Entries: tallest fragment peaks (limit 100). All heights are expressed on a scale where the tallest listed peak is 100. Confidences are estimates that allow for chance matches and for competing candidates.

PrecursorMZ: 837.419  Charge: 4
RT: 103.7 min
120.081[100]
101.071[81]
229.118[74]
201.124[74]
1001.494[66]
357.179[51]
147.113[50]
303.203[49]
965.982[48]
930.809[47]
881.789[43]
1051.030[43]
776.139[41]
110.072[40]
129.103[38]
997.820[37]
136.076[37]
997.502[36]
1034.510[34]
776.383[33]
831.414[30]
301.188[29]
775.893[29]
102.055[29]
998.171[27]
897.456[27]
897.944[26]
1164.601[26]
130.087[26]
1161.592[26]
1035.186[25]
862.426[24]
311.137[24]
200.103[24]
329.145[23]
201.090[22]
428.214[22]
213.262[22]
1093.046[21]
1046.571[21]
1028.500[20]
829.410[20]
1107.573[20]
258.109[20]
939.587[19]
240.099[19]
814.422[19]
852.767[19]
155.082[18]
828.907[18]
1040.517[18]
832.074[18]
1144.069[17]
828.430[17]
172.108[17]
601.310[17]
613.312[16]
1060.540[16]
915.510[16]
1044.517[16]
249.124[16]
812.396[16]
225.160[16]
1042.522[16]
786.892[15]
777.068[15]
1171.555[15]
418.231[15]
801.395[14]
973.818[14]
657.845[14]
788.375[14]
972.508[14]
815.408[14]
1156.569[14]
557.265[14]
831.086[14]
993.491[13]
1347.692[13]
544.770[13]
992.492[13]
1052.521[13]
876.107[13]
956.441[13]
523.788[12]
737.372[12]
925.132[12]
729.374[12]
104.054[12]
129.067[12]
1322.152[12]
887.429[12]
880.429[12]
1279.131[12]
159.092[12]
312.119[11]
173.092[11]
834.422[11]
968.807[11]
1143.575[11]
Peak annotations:
  147.113 y1
  303.203 y3
  418.231 y4
  915.510 y8
  1046.571 y9
  523.788 y9(2+)
  1161.592 y10
  1347.692 y12
  776.383 y14(2+)
  897.456 y17(2+)
  965.982 y18(2+)
  1001.494 y19(2+)
  1051.030 y20(2+)
  1107.573 y21(2+)
  1164.601 y22(2+)
  814.422 y23(3+)
  852.767 y24(3+)
  1322.152 y25(2+)
  881.789 y25(3+)
  930.809 y26(3+)
  973.818 y27(3+)
  997.502 y28(3+)
  229.118 b2
  357.179 b3
  428.214 b4
  557.265 b5
  1034.510 b29(3+)
  129.103 y1-H2O
  130.087 y1-NH3
  1143.575 y10-H2O
  992.492 y19-H2O(2+)
  1042.522 y20-NH3(2+)
  201.124 a2
  172.108 internal-QA-CO
  173.092 internal-AE-CO
  200.103 internal-QA
  201.090 internal-AE
  240.099 internal-EQ-H2O
  258.109 internal-EQ
  311.137 internal-EQA-H2O
  329.145 internal-EQA
  101.071 imm(Q)
  102.055 imm(E)
  104.054 imm(M)
  110.072 imm(H)
  120.081 imm(F)
Match: VEQAEFSDLNLVAHANGGFSVDMEVLRN[+0.9840]GVK
Probability correct: 95%
Mods: deamidation on N28
Theoretical neutral mass: 3345.6300 Da
Protein's organism: Mus musculus

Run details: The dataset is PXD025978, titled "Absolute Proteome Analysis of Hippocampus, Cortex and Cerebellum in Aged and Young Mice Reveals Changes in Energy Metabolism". The sample derives from Mus musculus. Conditions of this sample: strain: C57BL/10J; extract: SDS lysate, MED FASP LysC and trypsin digest. Protease: trypsin. MS2 spectra: HCD, acquired on Q Exactive HF.